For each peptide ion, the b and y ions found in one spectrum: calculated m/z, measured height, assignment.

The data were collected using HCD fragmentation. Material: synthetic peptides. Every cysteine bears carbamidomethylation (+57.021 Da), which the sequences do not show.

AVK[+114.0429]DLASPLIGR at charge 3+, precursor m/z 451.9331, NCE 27
(171.113 | 0.08) "b2+"
(175.119 | 0.03) "y1+"
(232.140 | 0.10) "y2+"
(278.184 | 0.82) "y5++"
(321.184 | 0.02) "b5++"
(321.700 | 0.15) "y6++"
(345.224 | 0.41) "y3+"
(356.703 | 0.02) "b6++"
(400.219 | 0.03) "b7++"
(413.251 | 0.03) "b3+"
(448.745 | 0.02) "b8++"
(458.309 | 0.35) "y4+"
(528.278 | 0.04) "b4+"
(555.361 | 1.00) "y5+"
(592.343 | 0.07) "y10++"
(641.362 | 0.12) "b5+"
(642.393 | 0.34) "y6+"
(712.399 | 0.19) "b6+"
(799.431 | 0.12) "b7+"
(826.515 | 0.02) "y8+"
(941.541 | 0.01) "y9+"
(1009.568 | 0.01) "b9+"

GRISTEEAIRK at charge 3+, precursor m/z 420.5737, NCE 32
(147.113 | 0.23) "y1+"
(207.627 | 0.02) "b4++"
(208.653 | 0.03) "y3++"
(214.130 | 0.28) "b2+"
(244.171 | 0.25) "y4++"
(303.214 | 0.24) "y2+"
(308.692 | 0.03) "y5++"
(327.214 | 0.19) "b3+"
(414.246 | 0.43) "b4+"
(416.298 | 0.47) "y3+"
(487.335 | 0.90) "y4+"
(515.294 | 0.69) "b5+"
(616.378 | 1.00) "y5+"
(644.336 | 0.78) "b6+"
(745.420 | 0.32) "y6+"
(773.379 | 0.26) "b7+"

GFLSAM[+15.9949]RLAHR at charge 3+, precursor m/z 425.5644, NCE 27
(175.119 | 0.09) "y1+"
(205.097 | 0.17) "b2+"
(318.181 | 0.02) "b3+"
(400.221 | 0.02) "y6++"
(435.740 | 0.12) "y7++"
(479.256 | 0.89) "y8++"
(496.299 | 0.01) "y4+"
(535.798 | 1.00) "y9++"

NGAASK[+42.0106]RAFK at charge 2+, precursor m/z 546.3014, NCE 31
(147.113 | 0.26) "y1+"
(172.072 | 0.45) "b2+"
(243.109 | 0.66) "b3+"
(294.181 | 0.13) "y2+"
(314.146 | 0.12) "b4+"
(365.218 | 0.05) "y3+"
(389.732 | 0.07) "y6++"
(399.714 | 0.05) "b8++"
(425.251 | 0.23) "y7++"
(460.769 | 0.33) "y8++"
(473.249 | 0.02) "b9++"
(489.280 | 0.75) "y9++"
(521.319 | 0.07) "y4+"
(691.425 | 0.12) "y5+"
(727.385 | 0.05) "b7+"
(778.457 | 0.65) "y6+"
(798.422 | 0.14) "b8+"
(849.494 | 1.00) "y7+"
(920.531 | 0.19) "y8+"
(945.490 | 0.25) "b9+"
(977.553 | 0.12) "y9+"

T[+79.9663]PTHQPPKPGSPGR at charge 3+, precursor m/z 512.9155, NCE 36
(175.119 | 0.04) "y1+"
(285.653 | 0.33) "y6++"
(329.193 | 0.07) "y3+"
(349.701 | 0.01) "y7++"
(398.227 | 0.02) "y8++"
(416.225 | 0.06) "y4+"
(446.754 | 0.19) "y9++"
(473.247 | 0.26) "y5+"
(570.299 | 1.00) "y6+"
(579.312 | 0.02) "y11++"
(629.836 | 0.02) "y12++"
(678.363 | 0.01) "y13++"
(698.394 | 0.04) "y7+"
(795.447 | 0.07) "y8+"
(892.500 | 0.18) "y9+"
(1020.559 | 0.01) "y10+"

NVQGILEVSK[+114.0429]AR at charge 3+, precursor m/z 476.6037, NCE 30
(175.119 | 0.08) "y1+"
(214.119 | 0.18) "b2+"
(246.156 | 0.14) "y2+"
(288.167 | 0.07) "y4++"
(337.701 | 0.07) "y5++"
(342.177 | 0.06) "b3+"
(399.199 | 0.13) "b4+"
(402.222 | 0.01) "y6++"
(458.764 | 0.05) "y7++"
(488.294 | 0.20) "y3+"
(512.283 | 0.12) "b5+"
(515.306 | 0.02) "y8++"
(543.817 | 0.02) "y9++"
(575.326 | 1.00) "y4+"
(607.846 | 0.03) "y10++"
(625.367 | 0.06) "b6+"
(657.380 | 0.02) "y11++"
(674.394 | 0.68) "y5+"
(754.409 | 0.04) "b7+"
(803.437 | 0.52) "y6+"
(916.521 | 0.32) "y7+"
(1029.605 | 0.05) "y8+"
(1086.627 | 0.04) "y9+"

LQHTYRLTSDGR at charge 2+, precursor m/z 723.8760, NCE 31
(175.119 | 0.06) "y1+"
(232.140 | 1.00) "y2+"
(242.150 | 0.03) "b2+"
(379.209 | 0.06) "b3+"
(434.199 | 0.01) "y4+"
(480.257 | 0.01) "b4+"
(535.247 | 0.02) "y5+"
(603.305 | 0.06) "y10++"
(648.331 | 0.04) "y6+"
(667.334 | 0.02) "y11++"
(799.421 | 0.01) "b6+"
(1215.612 | 0.63) "b10+"
(1272.633 | 0.02) "b11+"

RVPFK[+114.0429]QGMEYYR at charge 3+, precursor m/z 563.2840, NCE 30
(175.119 | 0.10) "y1+"
(256.177 | 0.44) "b2+"
(338.182 | 0.09) "y2+"
(353.230 | 0.02) "b3+"
(371.722 | 0.16) "b5++"
(435.751 | 0.06) "b6++"
(464.262 | 0.02) "b7++"
(500.298 | 0.51) "b4+"
(529.782 | 0.01) "b8++"
(594.777 | 0.04) "y8++"
(630.288 | 0.41) "y4+"
(716.838 | 0.09) "y10++"
(742.436 | 0.13) "b5+"
(761.329 | 0.26) "y5+"
(818.350 | 1.00) "y6+"
(870.494 | 0.03) "b6+"
(927.516 | 0.03) "b7+"
(946.409 | 0.38) "y7+"
(1188.547 | 0.02) "y8+"

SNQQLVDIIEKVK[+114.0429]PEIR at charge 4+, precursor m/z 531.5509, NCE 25
(202.082 | 0.05) "b2+"
(257.653 | 0.01) "y4++"
(288.203 | 0.04) "y2+"
(330.141 | 0.02) "b3+"
(409.247 | 0.05) "y9+++"
(446.942 | 0.05) "y10+++"
(458.199 | 0.12) "b4+"
(485.284 | 0.05) "y11+++"
(492.303 | 0.05) "y7++"
(514.298 | 0.11) "y4+"
(518.307 | 0.04) "y12+++"
(556.001 | 0.02) "y13+++"
(556.825 | 0.28) "y8++"
(571.283 | 0.35) "b5+"
(598.688 | 0.01) "y14+++"
(613.367 | 0.57) "y9++"
(669.909 | 0.20) "y10++"
(679.388 | 0.01) "y16+++"
(727.422 | 1.00) "y11++"
(776.956 | 0.11) "y12++"
(785.379 | 0.11) "b7+"
(833.499 | 0.02) "y13++"
(898.463 | 0.04) "b8+"

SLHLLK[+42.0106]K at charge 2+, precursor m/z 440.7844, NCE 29
(147.113 | 0.17) "y1+"
(201.123 | 0.08) "b2+"
(317.218 | 0.15) "y2+"
(338.182 | 0.18) "b3+"
(340.726 | 1.00) "y5++"
(397.268 | 0.11) "y6++"
(430.302 | 0.19) "y3+"
(451.266 | 0.09) "b4+"
(543.386 | 0.32) "y4+"
(564.350 | 0.05) "b5+"
(680.445 | 0.25) "y5+"
(734.456 | 0.02) "b6+"

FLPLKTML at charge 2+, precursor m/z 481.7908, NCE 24
(132.102 | 0.02) "y1+"
(261.160 | 0.27) "b2+"
(351.715 | 1.00) "y6++"
(408.257 | 0.02) "y7++"
(492.285 | 0.03) "y4+"
(605.369 | 0.02) "y5+"
(702.422 | 0.89) "y6+"

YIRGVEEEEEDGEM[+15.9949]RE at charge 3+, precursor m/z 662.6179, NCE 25
(148.060 | 0.09) "y1+"
(277.155 | 0.09) "b2+"
(290.623 | 0.02) "y4++"
(295.176 | 0.01) "b5++"
(304.162 | 0.20) "y2+"
(319.134 | 0.11) "y5++"
(359.698 | 0.09) "b6++"
(376.648 | 0.24) "y6++"
(424.219 | 0.24) "b7++"
(433.256 | 0.11) "b3+"
(441.169 | 0.15) "y7++"
(451.197 | 0.40) "y3+"
(488.740 | 0.48) "b8++"
(490.277 | 0.02) "b4+"
(505.690 | 0.09) "y8++"
(553.262 | 0.51) "b9++"
(570.211 | 0.04) "y9++"
(580.240 | 0.19) "y4+"
(589.346 | 0.31) "b5+"
(617.783 | 0.24) "b10++"
(634.733 | 0.02) "y10++"
(637.261 | 0.91) "y5+"
(675.296 | 0.23) "b11++"
(699.254 | 0.01) "y11++"
(703.807 | 0.04) "b12++"
(718.388 | 0.46) "b6+"
(752.288 | 1.00) "y6+"
(768.328 | 0.03) "b13++"
(841.846 | 0.01) "b14++"
(847.431 | 0.57) "b7+"
(855.350 | 0.08) "y14++"
(881.331 | 0.61) "y7+"
(911.892 | 0.02) "y15++"
(919.897 | 0.04) "b15++"
(976.473 | 0.58) "b8+"
(1010.373 | 0.24) "y8+"
(1105.516 | 0.30) "b9+"
(1139.416 | 0.04) "y9+"
(1234.559 | 0.07) "b10+"
(1268.458 | 0.01) "y10+"
(1349.586 | 0.02) "b11+"

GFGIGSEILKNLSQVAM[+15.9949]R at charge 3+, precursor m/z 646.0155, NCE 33
(175.119 | 0.08) "y1+"
(205.097 | 0.46) "b2+"
(262.119 | 0.76) "b3+"
(322.154 | 0.03) "y2+"
(375.203 | 0.06) "b4+"
(393.191 | 0.20) "y3+"
(492.260 | 0.18) "y4+"
(531.790 | 0.16) "y9++"
(588.332 | 0.14) "y10++"
(620.318 | 0.17) "y5+"
(644.874 | 0.13) "y11++"
(707.350 | 0.38) "y6+"
(709.395 | 0.10) "y12++"
(752.911 | 0.17) "y13++"
(761.383 | 0.02) "b8+"
(772.428 | 0.09) "b15++"
(781.422 | 1.00) "y14++"
(820.435 | 0.15) "y7+"
(837.964 | 0.11) "y15++"
(866.475 | 0.60) "y16++"
(874.467 | 0.02) "b9+"
(934.477 | 0.38) "y8+"
(1062.572 | 0.19) "y9+"
(1116.605 | 0.03) "b11+"
(1175.656 | 0.09) "y10+"
(1288.741 | 0.02) "y11+"

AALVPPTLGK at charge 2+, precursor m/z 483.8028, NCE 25
(143.081 | 0.05) "b2+"
(256.166 | 0.47) "b3+"
(306.689 | 0.16) "y6++"
(355.234 | 0.12) "b4+"
(356.224 | 0.01) "y7++"
(515.319 | 0.02) "y5+"
(612.372 | 1.00) "y6+"
(711.440 | 0.13) "y7+"
(824.524 | 0.05) "y8+"